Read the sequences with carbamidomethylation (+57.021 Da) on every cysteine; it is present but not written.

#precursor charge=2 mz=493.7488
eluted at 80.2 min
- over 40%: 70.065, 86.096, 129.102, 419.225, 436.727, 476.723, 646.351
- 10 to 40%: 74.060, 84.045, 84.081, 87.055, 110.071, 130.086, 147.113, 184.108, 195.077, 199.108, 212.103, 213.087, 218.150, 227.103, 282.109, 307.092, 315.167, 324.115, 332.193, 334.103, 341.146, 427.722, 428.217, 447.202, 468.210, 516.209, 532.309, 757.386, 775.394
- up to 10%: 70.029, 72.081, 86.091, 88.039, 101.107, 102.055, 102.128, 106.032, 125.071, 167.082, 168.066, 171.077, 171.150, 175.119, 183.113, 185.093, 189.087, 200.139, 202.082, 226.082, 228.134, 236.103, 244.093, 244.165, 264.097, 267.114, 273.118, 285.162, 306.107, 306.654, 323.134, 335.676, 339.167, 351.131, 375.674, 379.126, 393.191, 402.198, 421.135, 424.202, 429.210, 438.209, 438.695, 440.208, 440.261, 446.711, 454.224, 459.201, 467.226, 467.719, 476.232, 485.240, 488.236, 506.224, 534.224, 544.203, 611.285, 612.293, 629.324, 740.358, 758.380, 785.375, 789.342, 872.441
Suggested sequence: NPENLSNAK
Confidence: confident
Modified residues: none | Mass error: +0.2 ppm | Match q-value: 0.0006
Peak identities:
147.113  y1
218.150  y2
332.193  y3
419.225  y4
532.309  y5
646.351  y6
775.394  y7
872.441  y8
436.727  y8^2
212.103  b2
341.146  b3
129.102  y1-H2O
130.086  y1-NH3
200.139  y2-H2O
315.167  y3-NH3
402.198  y4-NH3
629.324  y6-NH3
757.386  y7-H2O
427.722  y8-H2O^2
428.217  y8-NH3^2
195.077  b2-NH3
323.134  b3-H2O
87.055  a1
184.108  a2
485.240  prec-NH3^2
199.108  internal PE-CO
202.082  internal SN
226.082  internal EN-H2O
227.103  internal PE
228.134  internal NL
244.093  internal EN
273.118  internal SNA
429.210  internal NLSN
70.065  imm(P)
84.045  imm(E-H2O)
84.081  imm(K-NH3)
86.096  imm(L/I)
101.107  imm(K)
102.055  imm(E)

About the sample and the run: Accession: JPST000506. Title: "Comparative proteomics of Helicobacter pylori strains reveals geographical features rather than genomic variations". Recorded for this sample: organism: Helicobacter pylori. Cleaved with trypsin.